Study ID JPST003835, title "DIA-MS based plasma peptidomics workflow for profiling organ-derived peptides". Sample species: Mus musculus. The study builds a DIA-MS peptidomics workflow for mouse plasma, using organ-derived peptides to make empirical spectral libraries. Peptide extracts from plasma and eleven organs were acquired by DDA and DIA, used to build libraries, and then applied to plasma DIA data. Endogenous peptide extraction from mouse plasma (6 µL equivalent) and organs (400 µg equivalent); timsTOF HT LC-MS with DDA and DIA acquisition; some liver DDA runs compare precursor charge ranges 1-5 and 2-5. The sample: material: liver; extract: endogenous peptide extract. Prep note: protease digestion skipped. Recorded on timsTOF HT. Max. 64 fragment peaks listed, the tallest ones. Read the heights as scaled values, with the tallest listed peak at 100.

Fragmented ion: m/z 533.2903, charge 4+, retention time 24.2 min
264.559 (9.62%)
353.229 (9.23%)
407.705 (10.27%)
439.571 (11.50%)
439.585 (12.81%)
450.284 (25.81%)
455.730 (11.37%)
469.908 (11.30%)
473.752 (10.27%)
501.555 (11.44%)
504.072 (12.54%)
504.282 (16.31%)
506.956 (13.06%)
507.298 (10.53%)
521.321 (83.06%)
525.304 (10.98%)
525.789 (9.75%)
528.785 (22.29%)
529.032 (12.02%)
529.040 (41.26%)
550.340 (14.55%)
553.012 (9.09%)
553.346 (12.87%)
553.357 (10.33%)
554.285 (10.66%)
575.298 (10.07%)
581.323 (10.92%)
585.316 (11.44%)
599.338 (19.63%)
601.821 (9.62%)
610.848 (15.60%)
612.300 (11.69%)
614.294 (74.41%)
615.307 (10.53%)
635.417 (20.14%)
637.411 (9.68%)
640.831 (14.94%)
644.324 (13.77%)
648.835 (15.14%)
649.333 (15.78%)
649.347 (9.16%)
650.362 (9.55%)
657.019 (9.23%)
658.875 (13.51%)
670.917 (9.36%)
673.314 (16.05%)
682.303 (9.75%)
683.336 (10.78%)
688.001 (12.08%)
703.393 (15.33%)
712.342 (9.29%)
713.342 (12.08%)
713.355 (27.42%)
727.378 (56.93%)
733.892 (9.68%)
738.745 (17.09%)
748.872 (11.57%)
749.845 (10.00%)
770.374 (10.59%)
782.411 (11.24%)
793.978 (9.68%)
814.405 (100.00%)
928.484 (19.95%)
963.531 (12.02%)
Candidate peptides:
1. (ac)-SGRVGDLSPKQEEALAKFR - 0.99
Mods: acetylation on the N-terminus | Elemental formula: C92H152N28O30 | Share of listed intensity explained: 54% | Order not fixed by the main ion series: S1-D6, P9-Q11, K17-R19
Peaks accounted for:
- b8, 814.405
- y4, 521.321
- b6, 614.294
- b7, 727.378
- parent-H2O^4+ 13C, 529.040
- b13^2+, 713.355
- y3, 450.284
- parent-H2O^4+, 528.785
- b12^2+ 13C, 649.333
- b12^2+, 648.835
- y11^2+, 658.875
- y11^3+, 439.585
- parent-NH3^4+, 529.032
- y8, 963.531
- int PKQEE, 612.300
- b14^2+, 748.872
- int PKQEEA, 683.336
- b8^2+, 407.705
- y8-NH3^2+, 473.752
- b11-H2O^2+, 575.298
- y11-NH3^2+, 650.362
- y6^2+, 353.229